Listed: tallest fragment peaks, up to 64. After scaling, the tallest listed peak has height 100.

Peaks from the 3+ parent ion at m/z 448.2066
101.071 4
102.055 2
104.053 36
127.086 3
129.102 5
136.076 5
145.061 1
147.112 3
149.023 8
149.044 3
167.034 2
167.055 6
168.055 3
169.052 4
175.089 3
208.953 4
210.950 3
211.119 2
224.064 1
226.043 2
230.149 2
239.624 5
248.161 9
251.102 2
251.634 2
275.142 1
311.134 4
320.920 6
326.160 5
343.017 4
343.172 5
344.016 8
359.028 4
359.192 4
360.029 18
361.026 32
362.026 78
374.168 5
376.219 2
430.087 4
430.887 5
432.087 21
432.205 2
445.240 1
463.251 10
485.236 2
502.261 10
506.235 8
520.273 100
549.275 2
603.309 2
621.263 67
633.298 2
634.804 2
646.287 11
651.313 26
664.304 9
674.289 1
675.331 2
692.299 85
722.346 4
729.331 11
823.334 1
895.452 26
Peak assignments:
147.112	y_1 +K
248.161	y_2 +T
376.219	y_3 +Q
463.251	y_4 +S
520.273	y_5 +G
651.313	y_6 +M
326.160	y_6++
722.346	y_7 +A
343.172	b_3 +ARD
506.235	b_4 +Y
621.263	b_5 +D
311.134	b_5++
692.299	b_6 +A
823.334	b_7 +M
129.102	y_1-H2O
230.149	y_2-H2O
359.192	y_3-NH3
445.240	y_4-H2O
502.261	y_5-H2O
251.634	y_5-H2O++
633.298	y_6-H2O
211.119	b_2-NH3
674.289	b_6-H2O
664.304	a_6
145.061	int GS
374.168	int GSQT
101.071	imm(Q)
104.053	imm(M)
136.076	imm(Y)
Putative peptide: ARDYDAMGSQTK
Match probability: 0.99
Other possibilities: none found
Molecular formula: C54H87N17O21S | Precursor mass error: -0.3 ppm | Intensity explained: 59% | Backbone bonds with an ion: 9 of 11 | Protein's organism: Homo sapiens

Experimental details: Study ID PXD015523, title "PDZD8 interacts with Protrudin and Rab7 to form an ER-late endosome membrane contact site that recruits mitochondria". This one is from Homo sapiens. The sample: strain: HCT116; material: cells; treatment: DSP crosslinking; extract: immunoprecipitation, on-bead tryptic digest. Proteins were subjected to digestion with trypsin. Spectrometer: Q Exactive Plus. The software merged each recognised isotope cluster into one peak at charge 1.